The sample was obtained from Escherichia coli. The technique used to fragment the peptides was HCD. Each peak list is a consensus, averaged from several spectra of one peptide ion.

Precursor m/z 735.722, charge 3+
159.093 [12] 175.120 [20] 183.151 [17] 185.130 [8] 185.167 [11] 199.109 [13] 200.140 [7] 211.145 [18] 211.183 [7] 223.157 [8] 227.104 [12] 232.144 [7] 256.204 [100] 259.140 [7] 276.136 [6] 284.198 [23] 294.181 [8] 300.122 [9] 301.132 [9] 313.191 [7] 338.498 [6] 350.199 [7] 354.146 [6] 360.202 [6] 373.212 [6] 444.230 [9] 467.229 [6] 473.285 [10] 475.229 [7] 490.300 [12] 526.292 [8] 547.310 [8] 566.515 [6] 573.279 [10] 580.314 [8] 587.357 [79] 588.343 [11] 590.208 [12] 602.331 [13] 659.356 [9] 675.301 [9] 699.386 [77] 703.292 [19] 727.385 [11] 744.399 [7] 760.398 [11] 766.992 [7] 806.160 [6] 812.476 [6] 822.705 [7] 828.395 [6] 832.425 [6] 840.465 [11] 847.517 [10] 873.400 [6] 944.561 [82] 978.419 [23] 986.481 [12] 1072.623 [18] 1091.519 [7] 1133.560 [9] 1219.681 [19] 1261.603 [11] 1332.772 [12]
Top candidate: [+57.0215]-LLC[+57.0215]EYHLFQPLFPTITR
Confidence in the match: 99%
Modifications: carbamidomethylation on the N-terminus and carbamidomethylation on C3 | Chemical formula: C104H157N25O26S | Monoisotopic mass: 2204.1452 Da | Bond coverage: 11 of 16 | Protein: Poly(A) polymerase I (pcnB, P0ABF1) | Location: 265-281 | Species: Escherichia coli
Assignments: y1 (175.120), y4 (490.300), y5 (587.357), y5++ (294.181), y7 (847.517), y8 (944.561), y9 (1072.623), y10 (1219.681), y11 (1332.772), b2 (284.198), b3 (444.230), b4 (573.279), b6 (873.400), b7 (986.481), b8 (1133.560), b9 (1261.603), y2-NH3 (259.140), a2 (256.204), int. PL-CO (183.151), int. PT (199.109), int. PL (211.145), int. FQ (276.136), int. YH (301.132), int. C[+57.0215]EYH (590.208)